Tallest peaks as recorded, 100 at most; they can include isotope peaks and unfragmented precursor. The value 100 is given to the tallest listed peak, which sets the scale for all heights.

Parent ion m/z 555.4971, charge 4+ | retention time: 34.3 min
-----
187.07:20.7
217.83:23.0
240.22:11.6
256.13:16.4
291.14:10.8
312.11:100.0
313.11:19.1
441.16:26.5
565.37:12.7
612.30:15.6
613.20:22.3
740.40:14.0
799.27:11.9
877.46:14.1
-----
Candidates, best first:
  (carb)-MHEGDEGPGHHHKPGLGEGTP (weak, 40%)
Ion assignments: 312.11 b2 | 441.16 b3 | 613.20 b5 | 799.27 b7 | 256.13 y3-18 | 612.30 y7-18 | 187.07 int EG | 313.11 b2 M+1

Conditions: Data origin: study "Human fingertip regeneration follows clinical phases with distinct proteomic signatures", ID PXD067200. Sampled organism(s): Homo sapiens. Sample details: material: wound fluid; clinical group: fingertip amputation wound; treatment: silicone finger cap. Enzyme: trypsin. The spectra were recorded on Q Exactive HF.